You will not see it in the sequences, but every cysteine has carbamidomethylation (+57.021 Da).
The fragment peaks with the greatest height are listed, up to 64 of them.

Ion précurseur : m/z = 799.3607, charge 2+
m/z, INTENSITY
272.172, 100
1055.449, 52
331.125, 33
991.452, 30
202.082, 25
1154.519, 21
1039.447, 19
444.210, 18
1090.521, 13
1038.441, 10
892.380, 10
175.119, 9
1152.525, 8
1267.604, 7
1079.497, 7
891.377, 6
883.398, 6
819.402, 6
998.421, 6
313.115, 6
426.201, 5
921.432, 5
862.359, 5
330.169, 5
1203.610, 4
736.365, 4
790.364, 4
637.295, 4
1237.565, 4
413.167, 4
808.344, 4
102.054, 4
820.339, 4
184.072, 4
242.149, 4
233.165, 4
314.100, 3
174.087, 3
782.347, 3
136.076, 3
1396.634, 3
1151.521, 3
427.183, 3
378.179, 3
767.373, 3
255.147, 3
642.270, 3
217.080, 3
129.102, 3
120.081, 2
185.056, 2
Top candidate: NSELVGDM(ox)VYSDPR
Chance of being right: 99%
Other contenders: nothing close
Elemental formula: C66H104N18O26S
Mass error: -1.3 ppm
Share of listed intensity explained: 77%
Bonds covered: 10 of 13
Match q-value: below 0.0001
From protein: Transmembrane protein (TGME49_254470, S8GT06)
Residues: 266-279
Measured neutral mass: 1596.707 Da
Order not fixed by the main ion series: N1-S2, Y10-D12
Explained peaks:
175.119 → y1 +R
272.172 → y2 +P
637.295 → y5 +YSD
736.365 → y6 +V
883.398 → y7 +M(ox)
998.421 → y8 +D
1055.449 → y9 +G
1154.519 → y10 +V
1267.604 → y11 +L
1396.634 → y12 +E
202.082 → b2 +NS
331.125 → b3 +E
444.210 → b4 +L
862.359 → b8
255.147 → y2-NH3
819.402 → y7-CH4SO
991.452 → y9-CH4SO
1090.521 → y10-CH4SO
184.072 → b2-H2O
185.056 → b2-NH3
313.115 → b3-H2O
314.100 → b3-NH3
426.201 → b4-H2O
427.183 → b4-NH3
174.087 → a2
790.364 → prec-H2O 2+
217.080 → internal SE
102.054 → E immonium
136.076 → Y immonium

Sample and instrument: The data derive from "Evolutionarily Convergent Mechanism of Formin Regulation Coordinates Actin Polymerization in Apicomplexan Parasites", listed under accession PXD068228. The biological source of the sample is Toxoplasma gondii ME49. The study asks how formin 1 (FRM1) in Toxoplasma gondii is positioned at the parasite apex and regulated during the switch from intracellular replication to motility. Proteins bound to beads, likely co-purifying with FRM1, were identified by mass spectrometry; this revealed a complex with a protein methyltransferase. Bead-bound proteins boiled in reducing buffer, partly separated on 12% Bis-Tris gel, Coomassie-stained, excised, reduced, alkylated, trypsin-digested in gel; 2 h C18 nanoLC on Orbitrap Eclipse, data-dependent HCD MS2. The sample: strain: ME49; extract: in-gel tryptic digest. Protease used: trypsin. The measurements were made on Orbitrap Eclipse.